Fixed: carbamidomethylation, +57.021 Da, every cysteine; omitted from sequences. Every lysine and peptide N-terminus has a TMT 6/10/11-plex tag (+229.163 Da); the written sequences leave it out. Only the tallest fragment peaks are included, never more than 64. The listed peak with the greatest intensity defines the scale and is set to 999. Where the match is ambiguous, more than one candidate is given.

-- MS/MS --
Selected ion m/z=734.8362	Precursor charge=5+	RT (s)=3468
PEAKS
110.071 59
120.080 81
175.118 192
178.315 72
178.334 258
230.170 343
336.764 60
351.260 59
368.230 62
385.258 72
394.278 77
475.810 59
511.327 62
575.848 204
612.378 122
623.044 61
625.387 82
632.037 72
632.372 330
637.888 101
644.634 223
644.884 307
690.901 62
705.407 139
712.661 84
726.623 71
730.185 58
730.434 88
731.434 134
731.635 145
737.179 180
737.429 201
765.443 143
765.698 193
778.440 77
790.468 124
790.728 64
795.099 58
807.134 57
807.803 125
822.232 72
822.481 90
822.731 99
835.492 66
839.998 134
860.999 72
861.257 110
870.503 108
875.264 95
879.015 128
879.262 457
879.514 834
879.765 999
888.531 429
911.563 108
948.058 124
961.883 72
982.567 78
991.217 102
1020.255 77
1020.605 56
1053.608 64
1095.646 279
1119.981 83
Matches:
1) KLSYAEVCQKPPKEPSSVLVQPLR - very strong, 99%
Modified residues: only the fixed ones
Molecular formula: C155[13C]16H285N37[15N]4O44S
Monoisotopic mass: 3669.1463 Da
Precursor mass error: -0.5 ppm
Intensity explained: 44%
Taxon: Homo sapiens
Assigned peaks: y1 at 175.118, whole tag at 230.170, y3-17 at 368.230, y3 at 385.258, b3(2+) at 394.278, b4(2+) at 475.810, b5(2+) at 511.327, b6(2+) at 575.848, y5 at 612.378, b7(2+) at 625.387, b10(3+) at 632.372, b8(2+) at 705.407, p-17(5+) at 731.434, p-17(5+) isotope at 731.635, y17(3+) at 807.803, y13(2+) at 839.998, y14-18(2+) at 879.514, y14(2+) at 888.531, y8 at 911.563, b10(2+) at 948.058, y21(3+) at 961.883, b18(3+) at 982.567, b19(3+) at 1020.255, y10 at 1095.646

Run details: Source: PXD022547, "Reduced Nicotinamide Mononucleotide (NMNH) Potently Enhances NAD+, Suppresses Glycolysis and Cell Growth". The sample analysed here came from Homo sapiens. Sample details: material: cultured cells. Digestion of the proteins employed trypsin. The instrument was Orbitrap Fusion Lumos, and the fragmentation method was HCD.